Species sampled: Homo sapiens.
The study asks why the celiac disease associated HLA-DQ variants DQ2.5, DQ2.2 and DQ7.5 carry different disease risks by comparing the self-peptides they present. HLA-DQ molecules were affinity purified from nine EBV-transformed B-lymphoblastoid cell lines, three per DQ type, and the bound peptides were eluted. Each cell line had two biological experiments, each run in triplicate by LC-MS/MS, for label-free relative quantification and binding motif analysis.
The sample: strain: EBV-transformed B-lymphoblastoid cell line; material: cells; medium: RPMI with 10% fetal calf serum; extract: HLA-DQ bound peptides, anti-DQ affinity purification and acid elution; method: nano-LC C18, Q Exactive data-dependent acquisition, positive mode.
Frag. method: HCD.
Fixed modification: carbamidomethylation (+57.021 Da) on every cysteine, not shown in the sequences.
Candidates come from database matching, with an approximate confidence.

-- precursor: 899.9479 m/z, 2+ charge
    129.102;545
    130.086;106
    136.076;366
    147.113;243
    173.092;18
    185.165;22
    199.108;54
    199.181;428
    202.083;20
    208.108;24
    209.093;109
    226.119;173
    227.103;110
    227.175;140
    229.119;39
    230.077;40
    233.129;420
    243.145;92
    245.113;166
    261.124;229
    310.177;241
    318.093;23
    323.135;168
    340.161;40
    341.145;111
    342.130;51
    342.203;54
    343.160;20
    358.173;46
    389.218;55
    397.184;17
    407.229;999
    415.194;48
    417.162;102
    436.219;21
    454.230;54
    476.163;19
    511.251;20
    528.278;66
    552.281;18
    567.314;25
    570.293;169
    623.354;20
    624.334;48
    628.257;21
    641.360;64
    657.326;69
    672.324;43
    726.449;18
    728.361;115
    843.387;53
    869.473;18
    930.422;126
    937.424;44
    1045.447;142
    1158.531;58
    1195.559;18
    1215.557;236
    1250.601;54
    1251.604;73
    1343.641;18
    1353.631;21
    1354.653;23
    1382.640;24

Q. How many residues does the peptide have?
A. Number of residues: 16.

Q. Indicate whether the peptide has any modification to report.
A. No, nothing to report.

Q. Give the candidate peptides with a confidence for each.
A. IIDNKGIDSDASYPYK [0.99]

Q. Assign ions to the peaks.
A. 129.102 = y1-H2O+, 130.086 = y1-NH3+, 136.076 = imm(Y), 147.113 = y1+, 199.181 = a2+, 202.083 = int DN-CO, 227.175 = b2+, 229.119 = int ID, 230.077 = int DN, 233.129 = int YP-CO, 243.145 = int NK, 261.124 = int YP, 310.177 = y2+, 318.093 = int DSD, 342.203 = b3+, 343.160 = int IDN, 358.173 = int DNK, 389.218 = y3-H2O+, 407.229 = y3+, 415.194 = int DNKG, 552.281 = y4-H2O+, 567.314 = b5-NH3+, 570.293 = y4+, 623.354 = b6-H2O+, 624.334 = b6-NH3+, 641.360 = b6+, 657.326 = y5+, 672.324 = y12++, 728.361 = y6+, 843.387 = y7+, 869.473 = b8+, 930.422 = y8+, 1045.447 = y9+, 1158.531 = y10+, 1215.557 = y11+, 1343.641 = y12+

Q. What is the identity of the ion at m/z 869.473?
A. m/z 869.473 represents b8+, namely the first 8 residues (IIDNKGID), charge 1+.

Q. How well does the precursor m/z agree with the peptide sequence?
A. Since the calculated m/z is 899.9465, the error works out to +1.5 ppm.

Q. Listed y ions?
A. y1, y2, y3, y4, y5, y6, y7, y8, y9, y10, y11 and y12.